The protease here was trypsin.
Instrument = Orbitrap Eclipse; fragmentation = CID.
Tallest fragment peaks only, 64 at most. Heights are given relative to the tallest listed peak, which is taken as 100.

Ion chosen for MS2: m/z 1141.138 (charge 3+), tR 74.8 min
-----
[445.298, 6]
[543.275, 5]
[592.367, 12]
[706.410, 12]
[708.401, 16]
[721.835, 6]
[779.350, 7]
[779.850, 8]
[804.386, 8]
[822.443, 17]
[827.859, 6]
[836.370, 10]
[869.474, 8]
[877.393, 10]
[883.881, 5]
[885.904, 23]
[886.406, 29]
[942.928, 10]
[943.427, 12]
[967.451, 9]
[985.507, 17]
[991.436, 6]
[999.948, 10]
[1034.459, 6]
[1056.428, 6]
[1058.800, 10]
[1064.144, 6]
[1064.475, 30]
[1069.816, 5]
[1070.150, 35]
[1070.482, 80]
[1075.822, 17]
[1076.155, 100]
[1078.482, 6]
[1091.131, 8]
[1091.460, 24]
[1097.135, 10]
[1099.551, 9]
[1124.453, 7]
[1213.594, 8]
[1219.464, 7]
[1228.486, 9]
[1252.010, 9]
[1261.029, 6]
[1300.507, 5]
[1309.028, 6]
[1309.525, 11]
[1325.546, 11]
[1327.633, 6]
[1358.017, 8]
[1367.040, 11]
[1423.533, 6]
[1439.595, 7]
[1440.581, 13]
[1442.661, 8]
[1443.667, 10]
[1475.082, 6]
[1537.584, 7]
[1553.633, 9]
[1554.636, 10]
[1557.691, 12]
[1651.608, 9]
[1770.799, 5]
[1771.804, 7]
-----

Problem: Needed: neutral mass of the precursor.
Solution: The value is 3420.392 Da, the product of (m/z − 1.00728) and 3.

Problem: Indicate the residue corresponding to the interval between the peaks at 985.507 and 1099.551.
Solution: The residue mass of asparagine (N) is 114.043, which matches the gap of 114.044.

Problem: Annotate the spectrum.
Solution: y2-H3PO4 (445.298), y2 (543.275), y3-H3PO4 (592.367), y4-H3PO4 (706.410), b4 (708.401), b10 2+ (721.835), b11 2+ (779.350), b11 2+ iso1 (779.850), y4 (804.386), b5 (822.443), b12-NH3 2+ (827.859), b12 2+ (836.370), y5-H3PO4 (869.474), b13-NH3 2+ (877.393), y12-H3PO4 2+ (883.881), b13 2+ (885.904), b13 2+ iso1 (886.406), b14 2+ (942.928), b14 2+ iso1 (943.427), y5 (967.451), b6 (985.507), b15-NH3 2+ (991.436), b15 2+ (999.948), b16-H3PO4 2+ (1034.459), y6-H2O (1078.482), b7 (1099.551), b8 (1213.594), b18-NH3 2+ (1219.464), b19 2+ (1309.525), y8-H3PO4 (1325.546), b9 (1327.633), b20-NH3 2+ (1358.017), y8 (1423.533), y9-H3PO4 (1439.595), b10 (1442.661), b10 iso1 (1443.667), y10-H3PO4 (1553.633), y10-H3PO4 iso1 (1554.636), b11 (1557.691), y10 (1651.608), b13 (1770.799), b13 iso1 (1771.804)

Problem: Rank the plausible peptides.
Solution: (tmt)-HNNINYNNNDDNVNNS(ph)C(cam)EYNFS(ph)K(tmt) (99%)

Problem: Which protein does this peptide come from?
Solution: Transporter, putative (PF3D7_0209600, O96181), residues 225 to 247.

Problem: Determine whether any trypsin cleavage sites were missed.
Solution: It has none.